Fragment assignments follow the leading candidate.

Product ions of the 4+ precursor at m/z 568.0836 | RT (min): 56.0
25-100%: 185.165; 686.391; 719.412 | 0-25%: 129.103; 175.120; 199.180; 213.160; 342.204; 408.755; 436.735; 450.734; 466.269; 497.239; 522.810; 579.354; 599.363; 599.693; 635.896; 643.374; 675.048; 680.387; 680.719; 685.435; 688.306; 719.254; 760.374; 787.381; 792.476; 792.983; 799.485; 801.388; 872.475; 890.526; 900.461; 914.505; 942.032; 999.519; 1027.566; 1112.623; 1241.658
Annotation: 175.120 -> y1; 408.755 -> y7 2+; 466.269 -> y8 2+; 522.810 -> y9 2+; 579.354 -> y10 2+; 635.896 -> y11 2+; 685.435 -> y12 2+; 792.476 -> y14 2+; 599.693 -> y16 3+; 643.374 -> y17 3+; 686.391 -> y18 3+; 719.412 -> y19 3+; 213.160 -> b2; 342.204 -> b3; 801.388 -> b7; 900.461 -> b8; 450.734 -> b8 2+; 999.519 -> b9; 1112.623 -> b10; 599.363 -> y5-NH3; 799.485 -> y7-NH3; 914.505 -> y8-NH3; 890.526 -> y16-NH3 2+; 185.165 -> a2; 792.983 -> y14 2+ isotope
Possible sequences:
#1 LVEMGRDVVILLDSLTRLAR (0.99)
Formula: C99H177N29O29S
Error: +2.9 ppm
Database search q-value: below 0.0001
Neutral mass: 2268.305 Da
Residues the ladder does not order: G5-R6, S14-A19

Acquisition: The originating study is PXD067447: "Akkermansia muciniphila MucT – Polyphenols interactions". The sample material stems from Akkermansia muciniphila ATCC BAA-835. Conditions of this sample: strain: MucT (ATCC BAA-835); material: cells; medium: basal medium; treatment: vehicle control; time: 12 h. The digestion used trypsin. The fragmentation method was HCD, and the measurements were made on Orbitrap Exploris 480.